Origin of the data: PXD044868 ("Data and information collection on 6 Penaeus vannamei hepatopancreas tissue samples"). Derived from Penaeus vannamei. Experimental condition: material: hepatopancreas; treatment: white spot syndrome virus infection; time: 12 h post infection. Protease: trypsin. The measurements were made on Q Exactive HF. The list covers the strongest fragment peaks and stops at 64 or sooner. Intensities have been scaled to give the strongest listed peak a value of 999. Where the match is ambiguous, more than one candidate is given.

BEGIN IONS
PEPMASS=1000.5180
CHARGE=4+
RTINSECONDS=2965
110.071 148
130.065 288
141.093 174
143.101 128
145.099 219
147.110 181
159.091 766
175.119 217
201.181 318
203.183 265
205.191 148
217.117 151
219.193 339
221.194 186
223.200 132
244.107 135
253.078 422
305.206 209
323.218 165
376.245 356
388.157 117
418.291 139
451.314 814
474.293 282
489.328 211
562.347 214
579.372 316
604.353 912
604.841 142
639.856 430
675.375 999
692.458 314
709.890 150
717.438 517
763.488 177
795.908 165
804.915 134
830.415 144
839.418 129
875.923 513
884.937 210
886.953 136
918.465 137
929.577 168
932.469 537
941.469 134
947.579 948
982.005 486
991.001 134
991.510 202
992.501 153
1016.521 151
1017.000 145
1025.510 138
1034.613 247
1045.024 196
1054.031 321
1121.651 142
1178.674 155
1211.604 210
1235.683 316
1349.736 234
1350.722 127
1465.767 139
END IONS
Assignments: none made
Interpretation: unassigned
Observed mass: 3998.043 Da